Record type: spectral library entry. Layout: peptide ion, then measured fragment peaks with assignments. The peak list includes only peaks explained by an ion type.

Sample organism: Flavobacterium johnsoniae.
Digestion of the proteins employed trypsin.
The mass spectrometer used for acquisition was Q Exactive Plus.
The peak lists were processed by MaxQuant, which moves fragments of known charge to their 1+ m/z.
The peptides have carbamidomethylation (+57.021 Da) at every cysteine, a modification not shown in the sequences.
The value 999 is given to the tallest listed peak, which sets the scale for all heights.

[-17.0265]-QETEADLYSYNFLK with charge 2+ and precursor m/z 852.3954
260.196	282	y2+
316.113	196	int. EAD
342.128	518	b3+
417.163	216	int. TEAD
453.157	319	b4-H2O+
471.174	382	b4+
542.206	208	b5+
657.233	577	b6+
684.363	363	y5+
771.406	850	y6+
934.466	999	y7+
1047.541	444	y8+
1162.567	477	y9+
Reliability: near certain, 99%

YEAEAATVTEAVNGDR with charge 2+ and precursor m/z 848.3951
136.075	442	immonium Y
175.118	211	y1+
201.086	281	int. EA
265.118	375	a2+
272.123	361	int. AEA
293.112	693	b2+
364.149	501	b3+
461.208	163	y4+
493.193	92	b4+
631.311	323	y6+
760.360	89	y7+
861.401	975	y8+
960.473	265	y9+
961.472	277	y9+ isotope
1061.514	567	y10+
1132.548	999	y11+
1203.592	970	y12+
1403.673	96	y14+
Reliability: near certain, 99%

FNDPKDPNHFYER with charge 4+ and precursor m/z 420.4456
120.081	999	immonium F
136.076	76	immonium Y
158.092	15	y1-NH3+
175.119	102	y1+
185.093	16	int. DP-CO
202.083	26	int. ND-CO
212.102	32	int. PN
213.087	19	int. DP
226.154	73	int. PK
230.077	68	int. ND
234.124	20	a2+
244.131	27	int. KD
245.091	50	b2-NH3+
262.118	168	b2+
304.161	36	y2+
341.181	147	int. DPK
349.163	21	int. PNH
360.118	78	b3-NH3+
377.145	177	b3+
467.224	220	y3+
472.726	23	y7-H2O++
614.292	364	y4+
689.337	53	int. PKDPNH
751.350	298	y5+
848.371	27	y6-NH3+
865.396	127	y6+
945.422	329	y7-NH3+
962.448	546	y7+
1077.472	157	y8+
1188.547	56	y9-NH3+
1205.567	157	y9+
1302.621	215	y10+
Reliability: near certain, 99%

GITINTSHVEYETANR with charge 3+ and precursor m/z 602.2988
136.075	338	immonium Y
143.117	999	a2+
171.112	379	b2+
175.118	81	y1+
187.143	570	int. IT-CO
215.138	175	int. IT
216.096	123	int. NT
228.132	133	int. IN
254.148	88	b3-H2O+
272.158	82	b3+
461.241	92	y4+
559.759	201	y9++
590.291	82	y5+
702.313	188	y12-NH3++
753.354	178	y6+
767.372	130	y13++
882.393	442	y7+
981.466	714	y8+
1118.524	185	y9+
1420.634	752	y12+
1634.778	537	y14+
Reliability: near certain, 99%